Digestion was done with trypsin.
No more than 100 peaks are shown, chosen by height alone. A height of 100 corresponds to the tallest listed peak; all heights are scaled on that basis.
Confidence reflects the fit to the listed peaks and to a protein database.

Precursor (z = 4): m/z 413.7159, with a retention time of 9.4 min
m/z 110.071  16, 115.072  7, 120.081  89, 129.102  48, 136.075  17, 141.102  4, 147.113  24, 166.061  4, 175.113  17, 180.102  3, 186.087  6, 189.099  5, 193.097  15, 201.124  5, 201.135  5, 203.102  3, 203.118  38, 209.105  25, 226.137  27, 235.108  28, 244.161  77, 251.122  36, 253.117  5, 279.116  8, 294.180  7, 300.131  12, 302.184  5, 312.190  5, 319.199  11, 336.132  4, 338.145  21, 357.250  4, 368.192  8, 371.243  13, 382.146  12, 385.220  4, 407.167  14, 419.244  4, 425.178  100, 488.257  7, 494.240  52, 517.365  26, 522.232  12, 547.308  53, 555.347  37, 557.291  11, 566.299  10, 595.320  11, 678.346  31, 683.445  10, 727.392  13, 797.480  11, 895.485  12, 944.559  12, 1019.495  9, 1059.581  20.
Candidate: AHESPADFNKPTLPK
Reliability: 99%
Calculated monoisotopic mass: 1650.8366 Da
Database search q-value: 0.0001
Measured neutral mass: 1650.834 Da
Residues the ladder does not order: A1-H2, P11-T12
Fragment assignments: 110.071 -> H immonium, 120.081 -> F immonium, 129.102 -> y1-H2O, 147.113 -> y1, 209.105 -> b2, 244.161 -> y2, 294.180 -> int(PTL-H2O), 312.190 -> int(PTL), 338.145 -> b3, 357.250 -> y3, 407.167 -> b4-H2O, 425.178 -> b4, 522.232 -> b5, 555.347 -> y5, 683.445 -> y6, 797.480 -> y7, 944.559 -> y8, 1059.581 -> y9